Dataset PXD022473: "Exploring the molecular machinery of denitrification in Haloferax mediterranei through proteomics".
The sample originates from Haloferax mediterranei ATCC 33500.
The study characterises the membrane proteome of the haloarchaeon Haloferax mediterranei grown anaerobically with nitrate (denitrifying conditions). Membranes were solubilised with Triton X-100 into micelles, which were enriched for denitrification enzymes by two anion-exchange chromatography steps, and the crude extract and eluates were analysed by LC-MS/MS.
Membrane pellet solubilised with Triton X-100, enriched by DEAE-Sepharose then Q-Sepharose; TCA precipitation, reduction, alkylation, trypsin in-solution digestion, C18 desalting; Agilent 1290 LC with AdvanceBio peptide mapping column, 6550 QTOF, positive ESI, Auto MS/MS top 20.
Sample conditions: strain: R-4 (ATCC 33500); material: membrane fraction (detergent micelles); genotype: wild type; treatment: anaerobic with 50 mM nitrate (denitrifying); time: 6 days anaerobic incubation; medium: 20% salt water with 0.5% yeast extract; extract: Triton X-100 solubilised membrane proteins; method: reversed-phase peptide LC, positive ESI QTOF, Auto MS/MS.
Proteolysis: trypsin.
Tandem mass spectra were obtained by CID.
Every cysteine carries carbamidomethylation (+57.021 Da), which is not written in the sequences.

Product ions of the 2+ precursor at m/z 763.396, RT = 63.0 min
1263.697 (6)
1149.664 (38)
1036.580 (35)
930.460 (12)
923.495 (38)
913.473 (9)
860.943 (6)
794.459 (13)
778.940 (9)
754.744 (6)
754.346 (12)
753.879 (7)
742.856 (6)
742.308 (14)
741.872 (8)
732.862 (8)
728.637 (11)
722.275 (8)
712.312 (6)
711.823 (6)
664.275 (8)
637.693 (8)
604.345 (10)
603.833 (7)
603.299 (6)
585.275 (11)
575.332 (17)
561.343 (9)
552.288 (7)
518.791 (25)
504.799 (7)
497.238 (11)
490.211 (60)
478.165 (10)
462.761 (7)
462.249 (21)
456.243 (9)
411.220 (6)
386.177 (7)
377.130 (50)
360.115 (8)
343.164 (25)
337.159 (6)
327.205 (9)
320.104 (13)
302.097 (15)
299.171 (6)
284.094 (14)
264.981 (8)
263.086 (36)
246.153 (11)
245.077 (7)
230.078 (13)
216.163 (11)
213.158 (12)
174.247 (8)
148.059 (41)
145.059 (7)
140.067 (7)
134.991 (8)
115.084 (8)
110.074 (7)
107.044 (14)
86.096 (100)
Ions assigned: 86.10 -> Imm-L/I, 110.07 -> Imm-H, 148.06 -> y1, 230.08 -> internal GGD, 245.08 -> y2-H2O, 263.09 -> y2, 302.10 -> y3-H2O, 320.10 -> y3, 343.16 -> b3-NH3, 377.13 -> y4, 462.25 -> b8++, 490.21 -> y5, 497.24 -> b4, 518.79 -> b9++, 575.33 -> b10++, 585.28 -> y6-H2O, 603.30 -> y6, 603.83 -> b11++, 794.46 -> b7, 923.50 -> b8, 930.46 -> y9, 1036.58 -> b9, 1149.66 -> b10, 1263.70 -> b12
Peptide matches:
1) TK[Carbamyl]SHVVVEIIGGDE, probability 55%
2) [Carbamyl]-TKSHVVVEIIGGDE, probability 25%
Precursor neutral mass: 1524.777 Da